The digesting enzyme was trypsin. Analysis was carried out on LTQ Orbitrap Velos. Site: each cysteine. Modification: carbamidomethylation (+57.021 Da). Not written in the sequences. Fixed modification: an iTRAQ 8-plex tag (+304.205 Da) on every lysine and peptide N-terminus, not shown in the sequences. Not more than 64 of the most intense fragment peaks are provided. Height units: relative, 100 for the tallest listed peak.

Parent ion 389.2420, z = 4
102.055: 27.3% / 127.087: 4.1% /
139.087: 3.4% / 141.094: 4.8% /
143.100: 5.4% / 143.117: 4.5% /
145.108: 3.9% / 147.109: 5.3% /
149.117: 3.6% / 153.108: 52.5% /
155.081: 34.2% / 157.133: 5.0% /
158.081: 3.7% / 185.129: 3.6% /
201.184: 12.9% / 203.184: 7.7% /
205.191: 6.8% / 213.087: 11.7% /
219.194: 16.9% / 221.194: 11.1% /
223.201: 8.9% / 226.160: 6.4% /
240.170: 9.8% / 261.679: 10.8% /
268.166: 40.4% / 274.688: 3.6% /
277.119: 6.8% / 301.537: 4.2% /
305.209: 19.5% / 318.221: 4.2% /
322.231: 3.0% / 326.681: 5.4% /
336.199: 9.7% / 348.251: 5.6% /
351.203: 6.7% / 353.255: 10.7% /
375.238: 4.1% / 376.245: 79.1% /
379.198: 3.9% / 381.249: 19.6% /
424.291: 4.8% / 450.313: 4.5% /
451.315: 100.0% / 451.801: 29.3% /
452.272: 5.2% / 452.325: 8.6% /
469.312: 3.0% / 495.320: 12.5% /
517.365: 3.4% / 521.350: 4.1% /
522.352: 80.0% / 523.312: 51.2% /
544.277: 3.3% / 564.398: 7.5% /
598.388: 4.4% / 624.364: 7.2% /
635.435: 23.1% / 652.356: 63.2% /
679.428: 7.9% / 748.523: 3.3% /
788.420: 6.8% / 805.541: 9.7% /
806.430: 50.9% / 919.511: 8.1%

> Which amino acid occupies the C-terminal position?
Lysine, written K.

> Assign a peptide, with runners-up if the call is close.
1. AFEPGLLAK (0.99)

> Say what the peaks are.
451.315 (y1 +K), 226.160 (y1²⁺), 522.352 (y2 +A), 261.679 (y2²⁺), 635.435 (y3 +L), 318.221 (y3²⁺), 748.523 (y4 +L), 805.541 (y5 +G), 451.801 (y6²⁺ +P), 376.245 (b1 +A), 523.312 (b2 +F), 652.356 (b3 +E), 806.430 (b5 +PG), 919.511 (b6 +L), 788.420 (b5-H2O), 348.251 (a1), 495.320 (a2), 624.364 (a3), 127.087 (internal PG-CO), 155.081 (internal PG), 157.133 (internal LA-CO), 185.129 (internal LA), 268.166 (internal PGL), 381.249 (internal PGLL), 102.055 (imm. E), 305.209 (tag ion)

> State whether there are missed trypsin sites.
No, none.

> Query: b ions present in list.
b1, b2, b3, b5 and b6.

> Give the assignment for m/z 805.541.
m/z 805.541 is labelled y5, which refers to the last 5 residues (GLLAK), charge 1+.

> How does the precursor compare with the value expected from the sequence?
Error in ppm: -3.2 (calculated m/z 389.2432).